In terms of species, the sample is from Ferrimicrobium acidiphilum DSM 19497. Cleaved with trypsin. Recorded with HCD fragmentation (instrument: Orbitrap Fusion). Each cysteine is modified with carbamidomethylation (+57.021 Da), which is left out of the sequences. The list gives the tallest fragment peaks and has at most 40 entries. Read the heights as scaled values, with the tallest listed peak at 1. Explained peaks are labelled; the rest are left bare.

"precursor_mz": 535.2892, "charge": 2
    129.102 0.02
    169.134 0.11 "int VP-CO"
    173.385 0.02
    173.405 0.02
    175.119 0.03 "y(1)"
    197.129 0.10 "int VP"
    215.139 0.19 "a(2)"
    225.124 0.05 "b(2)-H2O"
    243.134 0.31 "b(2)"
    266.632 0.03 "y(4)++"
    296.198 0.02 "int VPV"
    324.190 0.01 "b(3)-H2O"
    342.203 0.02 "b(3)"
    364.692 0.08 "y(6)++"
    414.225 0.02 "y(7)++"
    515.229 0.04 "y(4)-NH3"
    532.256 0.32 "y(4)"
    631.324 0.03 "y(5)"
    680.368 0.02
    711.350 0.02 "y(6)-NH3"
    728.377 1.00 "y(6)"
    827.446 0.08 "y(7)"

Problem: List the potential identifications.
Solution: ELVPVPMQ[Deamidated]R
Match confidence: 0.95
Other candidates: -

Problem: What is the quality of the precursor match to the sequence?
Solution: The m/z should be 535.2892 in theory, so the error is +0.1 ppm.